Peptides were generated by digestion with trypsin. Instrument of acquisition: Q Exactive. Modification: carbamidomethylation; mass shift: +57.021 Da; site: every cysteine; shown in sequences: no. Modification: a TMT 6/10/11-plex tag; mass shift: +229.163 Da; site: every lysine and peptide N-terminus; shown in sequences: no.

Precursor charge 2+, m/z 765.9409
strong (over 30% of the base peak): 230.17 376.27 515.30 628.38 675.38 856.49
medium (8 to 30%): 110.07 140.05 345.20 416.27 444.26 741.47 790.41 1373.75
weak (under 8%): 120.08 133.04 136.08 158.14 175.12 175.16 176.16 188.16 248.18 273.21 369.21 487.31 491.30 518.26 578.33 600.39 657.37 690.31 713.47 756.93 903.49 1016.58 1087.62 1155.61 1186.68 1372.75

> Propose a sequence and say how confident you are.
DVALIDPSDK
How sure: 0.99

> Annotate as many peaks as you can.
230.17 [tag ion], 345.20 [b1], 376.27 [y1], 416.27 [a2], 444.26 [b2], 487.31 [a3], 491.30 [y2], 515.30 [b3], 578.33 [y3], 600.39 [a4], 628.38 [b4], 657.37 [y4-H2O], 675.38 [y4], 713.47 [a5], 741.47 [b5], 756.93 [precursor-H2O^2], 790.41 [y5], 856.49 [b6], 903.49 [y6], 1016.58 [y7], 1087.62 [y8], 1155.61 [b9], 1186.68 [y9]

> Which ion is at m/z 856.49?
Ion: b6. m/z: 856.49. Corresponds to the first 6 residues (DVALID), charge 1+.

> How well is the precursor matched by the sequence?
From the calculated m/z, 765.9426, an error of -2.2 ppm follows.